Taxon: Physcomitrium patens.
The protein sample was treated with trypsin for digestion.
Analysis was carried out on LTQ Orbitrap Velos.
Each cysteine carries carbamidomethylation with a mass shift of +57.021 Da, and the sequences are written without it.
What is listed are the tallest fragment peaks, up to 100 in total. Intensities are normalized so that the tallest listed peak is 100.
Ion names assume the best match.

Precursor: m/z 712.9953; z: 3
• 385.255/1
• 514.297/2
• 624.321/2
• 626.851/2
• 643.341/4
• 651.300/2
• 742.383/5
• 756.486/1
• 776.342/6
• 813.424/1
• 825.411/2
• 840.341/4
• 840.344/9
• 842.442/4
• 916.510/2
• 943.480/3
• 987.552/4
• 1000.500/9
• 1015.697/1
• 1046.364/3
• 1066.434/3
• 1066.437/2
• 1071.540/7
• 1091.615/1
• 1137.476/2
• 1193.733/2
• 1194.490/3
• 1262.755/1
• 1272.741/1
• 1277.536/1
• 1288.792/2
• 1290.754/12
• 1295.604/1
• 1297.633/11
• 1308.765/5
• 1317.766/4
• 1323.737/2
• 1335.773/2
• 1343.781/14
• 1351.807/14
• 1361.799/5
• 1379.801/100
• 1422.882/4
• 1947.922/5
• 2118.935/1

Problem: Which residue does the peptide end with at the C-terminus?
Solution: Arginine (R)

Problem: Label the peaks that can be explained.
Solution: y3 385.26; y4 514.30; y5 643.34; b7-CH4SO 776.34; y7-NH3 825.41; b7 840.34; y7 842.44; y8 943.48; y9 1000.50; b9 1066.44; y10 1071.54; b10 1137.48; b11 1194.49; b12-H2O 1277.54; y12 1297.63; y18 1947.92

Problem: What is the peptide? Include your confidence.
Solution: [+42.0106]-M[+15.9949]NGHRADPEAGTQAEEPLR - near certain